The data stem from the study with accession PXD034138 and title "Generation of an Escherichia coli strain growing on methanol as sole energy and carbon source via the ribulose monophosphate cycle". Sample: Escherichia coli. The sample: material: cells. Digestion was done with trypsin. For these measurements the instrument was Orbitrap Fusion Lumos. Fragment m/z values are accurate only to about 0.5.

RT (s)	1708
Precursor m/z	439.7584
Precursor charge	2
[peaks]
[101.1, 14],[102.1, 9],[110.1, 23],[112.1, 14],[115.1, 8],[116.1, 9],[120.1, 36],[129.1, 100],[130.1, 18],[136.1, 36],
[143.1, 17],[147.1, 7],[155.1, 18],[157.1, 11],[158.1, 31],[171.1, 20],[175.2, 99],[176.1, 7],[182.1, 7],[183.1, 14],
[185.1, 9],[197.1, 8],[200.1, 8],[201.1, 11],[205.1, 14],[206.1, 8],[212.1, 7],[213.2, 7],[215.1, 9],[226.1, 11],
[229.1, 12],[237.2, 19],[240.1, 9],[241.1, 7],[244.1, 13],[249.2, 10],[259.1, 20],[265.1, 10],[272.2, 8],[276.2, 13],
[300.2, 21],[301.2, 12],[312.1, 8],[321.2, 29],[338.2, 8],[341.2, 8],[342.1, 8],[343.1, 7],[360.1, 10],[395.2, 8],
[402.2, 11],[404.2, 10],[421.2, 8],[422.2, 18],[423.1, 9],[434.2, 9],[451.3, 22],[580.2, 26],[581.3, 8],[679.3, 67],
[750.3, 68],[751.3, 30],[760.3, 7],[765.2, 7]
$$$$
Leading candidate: KAVELYR (high)
PTMs: none; Molecular formula: C40H67N11O11; Calculated mass: 877.5022 Da; Precursor error: +0.1 ppm; Backbone bonds with an ion: 6 of 6; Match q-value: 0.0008; Measured neutral mass: 877.502 Da; Order taken from the database: none
Interpreted peaks: 101.1 = a1, 136.1 = Y immonium, 157.1 = y1-H2O, 158.1 = y1-NH3, 175.2 = y1, 182.1 = b2-H2O, 183.1 = b2-NH3, 200.1 = b2, 338.2 = y2, 434.2 = y3-NH3, 451.3 = y3, 580.2 = y4, 581.3 = y4 M+1, 679.3 = y5, 750.3 = y6, 751.3 = y6 M+1